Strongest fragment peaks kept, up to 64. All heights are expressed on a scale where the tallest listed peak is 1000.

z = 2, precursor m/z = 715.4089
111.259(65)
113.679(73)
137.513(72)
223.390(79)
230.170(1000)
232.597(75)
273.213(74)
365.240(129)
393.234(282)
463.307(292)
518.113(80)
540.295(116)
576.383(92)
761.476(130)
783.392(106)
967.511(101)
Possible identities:
  [TMT6plex]-YFENALSK[TMT6plex] (prob. 0.99)
PTMs: a TMT 6/10/11-plex tag on the N-terminus and a TMT 6/10/11-plex tag on K8 | Precursor error: +1.0 ppm | Intensity explained: 81% | Backbone bonds with an ion: 6 of 7 | Protein match: Calcium/calmodulin-dependent protein kinase type II subunit delta (CAMK2D, Q13557) | Observed mass: 1428.803 Da | Order taken from the database: S7-K8
Ion assignments:
111.259(65) = n/a
113.679(73) = n/a
137.513(72) = n/a
223.390(79) = n/a
230.170(1000) = whole tag
232.597(75) = n/a
273.213(74) = n/a
365.240(129) = a1
393.234(282) = b1
463.307(292) = y2
518.113(80) = n/a
540.295(116) = b2
576.383(92) = y3
761.476(130) = y5
783.392(106) = b4
967.511(101) = b6

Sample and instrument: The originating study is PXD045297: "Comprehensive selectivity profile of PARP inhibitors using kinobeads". Biological source: Homo sapiens. Sample details: material: lysate mix of HEK293, K-562, HepG2 cells and placenta; method: kinobeads pull-down, TMT labelled. Digestion: trypsin.